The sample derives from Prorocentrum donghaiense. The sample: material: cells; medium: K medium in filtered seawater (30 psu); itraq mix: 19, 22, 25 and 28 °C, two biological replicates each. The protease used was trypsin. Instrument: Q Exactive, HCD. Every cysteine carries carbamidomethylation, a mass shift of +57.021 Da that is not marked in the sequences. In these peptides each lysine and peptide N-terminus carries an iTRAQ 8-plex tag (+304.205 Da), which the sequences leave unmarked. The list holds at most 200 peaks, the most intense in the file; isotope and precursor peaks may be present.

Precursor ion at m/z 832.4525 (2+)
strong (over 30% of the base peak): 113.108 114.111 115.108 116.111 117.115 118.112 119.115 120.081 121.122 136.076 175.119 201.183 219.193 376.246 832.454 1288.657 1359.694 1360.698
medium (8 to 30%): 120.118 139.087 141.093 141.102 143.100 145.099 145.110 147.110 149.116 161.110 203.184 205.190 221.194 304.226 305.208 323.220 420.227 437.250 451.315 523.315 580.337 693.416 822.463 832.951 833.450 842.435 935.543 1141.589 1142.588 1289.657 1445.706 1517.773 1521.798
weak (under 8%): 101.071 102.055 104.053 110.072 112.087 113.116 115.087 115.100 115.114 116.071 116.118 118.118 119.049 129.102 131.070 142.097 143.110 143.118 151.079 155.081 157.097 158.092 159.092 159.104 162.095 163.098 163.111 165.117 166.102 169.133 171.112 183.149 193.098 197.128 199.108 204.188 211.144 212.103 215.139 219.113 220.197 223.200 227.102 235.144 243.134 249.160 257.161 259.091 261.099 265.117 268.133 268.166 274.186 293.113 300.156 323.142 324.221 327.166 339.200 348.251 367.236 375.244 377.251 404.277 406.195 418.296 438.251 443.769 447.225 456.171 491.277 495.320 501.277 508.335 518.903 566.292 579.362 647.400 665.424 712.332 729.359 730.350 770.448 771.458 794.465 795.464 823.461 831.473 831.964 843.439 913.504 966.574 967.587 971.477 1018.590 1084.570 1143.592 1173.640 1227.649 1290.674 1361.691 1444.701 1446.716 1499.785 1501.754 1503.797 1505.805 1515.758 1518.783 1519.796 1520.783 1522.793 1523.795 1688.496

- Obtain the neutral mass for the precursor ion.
  The value is 1662.890 Da, the product of (m/z − 1.00728) and 2.

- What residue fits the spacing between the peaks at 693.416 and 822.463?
  Observed 129.047, residue mass 129.043, matched to glutamate (E).

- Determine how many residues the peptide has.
  11 amino acid residues.

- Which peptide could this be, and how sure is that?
  AFGLELYEYVR
Confidence: almost certain

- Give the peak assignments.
  y1 +R: 175.119
y2 +V: 274.186
y3 +Y: 437.250
y4 +E: 566.292
y5 +Y: 729.359
y6 +L: 842.435
y7 +E: 971.477
y8 +L: 1084.570
y9 +G: 1141.589
y10 +F: 1288.657
b1 +A: 376.246
b2 +F: 523.315
b3 +G: 580.337
b4 +L: 693.416
b5 +E: 822.463
b6 +L: 935.543
b8 +YE: 1227.649
y1-NH3: 158.092
y2-NH3: 257.161
y3-NH3: 420.227
y5-NH3: 712.332
a1: 348.251
a2: 495.320
a4: 665.424
a5: 794.465
prec(2+): 832.454
internal GLE: 300.156
internal ELY: 406.195
internal FGLE: 447.225
internal YEY: 456.171
Imm-E: 102.055
Imm-R-NH3: 112.087
Imm-Y: 136.076
reporter: 113.108
reporter: 113.116
reporter: 114.111
reporter: 115.108
reporter: 115.114
reporter: 116.111
reporter: 116.118
reporter: 117.115
reporter: 118.112
reporter: 118.118
reporter: 119.115
reporter: 120.118
reporter: 121.122
b1 iso1: 377.251
y3 iso1: 438.251
a5 iso1: 795.464
b5 iso1: 823.461
prec(2+) iso1: 832.951
prec(2+) iso2: 833.450
y6 iso1: 843.439
y9 iso1: 1142.588
y9 iso2: 1143.592
y10 iso1: 1289.657